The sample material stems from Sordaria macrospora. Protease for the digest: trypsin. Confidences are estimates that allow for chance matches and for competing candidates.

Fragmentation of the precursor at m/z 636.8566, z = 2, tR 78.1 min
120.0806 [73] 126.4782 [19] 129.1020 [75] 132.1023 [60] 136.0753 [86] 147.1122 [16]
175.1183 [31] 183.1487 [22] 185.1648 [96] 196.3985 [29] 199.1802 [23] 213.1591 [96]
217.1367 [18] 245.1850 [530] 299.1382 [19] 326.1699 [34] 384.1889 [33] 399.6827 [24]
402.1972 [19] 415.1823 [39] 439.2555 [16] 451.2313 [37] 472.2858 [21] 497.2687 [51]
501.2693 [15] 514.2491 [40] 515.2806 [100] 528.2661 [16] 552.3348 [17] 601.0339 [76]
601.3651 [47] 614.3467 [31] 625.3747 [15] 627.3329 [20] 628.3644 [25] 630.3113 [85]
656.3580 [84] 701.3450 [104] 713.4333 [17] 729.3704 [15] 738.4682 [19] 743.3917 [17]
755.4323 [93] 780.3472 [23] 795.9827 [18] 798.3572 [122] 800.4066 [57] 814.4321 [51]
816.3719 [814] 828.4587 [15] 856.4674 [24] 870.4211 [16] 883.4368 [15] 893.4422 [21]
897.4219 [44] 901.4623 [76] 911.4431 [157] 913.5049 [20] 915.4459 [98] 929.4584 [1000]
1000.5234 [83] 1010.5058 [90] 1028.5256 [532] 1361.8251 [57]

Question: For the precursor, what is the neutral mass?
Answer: Computed: 1271.699 Da. Method: (m/z − 1.00728) × 2.

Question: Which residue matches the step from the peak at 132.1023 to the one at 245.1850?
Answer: Subtraction gives 113.0827, which matches the residue mass of leucine or isoleucine (L/I) (113.0841).

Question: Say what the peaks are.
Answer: 132.10 -> y_1+, 185.16 -> internal IV-CO, 213.16 -> internal IV, 245.19 -> y_2+, 384.19 -> b_4-H2O+, 399.68 -> b_8-H2O++, 402.20 -> b_4+, 415.18 -> internal LDAD, 497.27 -> b_5-H2O+, 515.28 -> b_5+, 630.31 -> b_6+, 701.35 -> b_7+, 798.36 -> b_8-H2O+, 816.37 -> b_8+, 901.46 -> a_9+, 911.44 -> b_9-H2O+, 929.46 -> b_9+, 1000.52 -> a_10+, 1010.51 -> b_10-H2O+, 1028.53 -> b_10+

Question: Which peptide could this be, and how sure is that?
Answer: DGTKLDADIVIL
Estimated probability: 99%